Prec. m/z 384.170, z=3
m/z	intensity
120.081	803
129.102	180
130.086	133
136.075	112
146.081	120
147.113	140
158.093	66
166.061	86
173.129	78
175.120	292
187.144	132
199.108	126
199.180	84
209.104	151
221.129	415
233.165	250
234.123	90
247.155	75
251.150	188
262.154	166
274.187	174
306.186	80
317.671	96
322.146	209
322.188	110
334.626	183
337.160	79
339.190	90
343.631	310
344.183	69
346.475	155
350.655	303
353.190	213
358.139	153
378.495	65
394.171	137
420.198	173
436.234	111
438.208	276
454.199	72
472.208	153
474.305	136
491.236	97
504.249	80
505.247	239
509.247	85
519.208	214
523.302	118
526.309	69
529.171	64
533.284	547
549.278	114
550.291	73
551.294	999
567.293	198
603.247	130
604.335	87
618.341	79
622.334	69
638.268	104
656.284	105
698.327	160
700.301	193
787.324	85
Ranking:
- IHVDPDNFR plus a calcium ion in place of two protons (+37.947 Da), site not determined (70%)
- LHVDPDNFR plus a calcium ion in place of two protons (+37.947 Da), site not determined (20%)
Leucine and isoleucine cannot be told apart here.
Measured neutral mass: 1149.488 Da
Fragment matches (best match):
120.081	803	immonium F
129.102	180	?
130.086	133	?
136.075	112	?
146.081	120	?
147.113	140	?
158.093	66	y1-NH3
166.061	86	?
173.129	78	?
175.120	292	y1
187.144	132	?
199.108	126	?
199.180	84	?
209.104	151	?
221.129	415	?
233.165	250	?
234.123	90	?
247.155	75	?
251.150	188	b2
262.154	166	?
274.187	174	?
306.186	80	?
317.671	96	?
322.146	209	?
322.188	110	y2
334.626	183	y5-H2O++
337.160	79	?
339.190	90	?
343.631	310	y5++
344.183	69	?
346.475	155	y8+++
350.655	303	?
353.190	213	?
358.139	153	b6++
378.495	65	parent-NH3+++
394.171	137	?
420.198	173	?
436.234	111	y3
438.208	276	?
454.199	72	?
472.208	153	?
474.305	136	?
491.236	97	?
504.249	80	?
505.247	239	?
509.247	85	?
519.208	214	y8++
523.302	118	?
526.309	69	?
529.171	64	?
533.284	547	?
549.278	114	?
550.291	73	?
551.294	999	?
567.293	198	?
603.247	130	?
604.335	87	?
618.341	79	?
622.334	69	?
638.268	104	?
656.284	105	?
698.327	160	?
700.301	193	?
787.324	85	?

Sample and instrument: Sample species: Dicentrarchus labrax. The sample: material: blood serum. The protease used was trypsin. Mass spectrometer used: Orbitrap Exploris 480.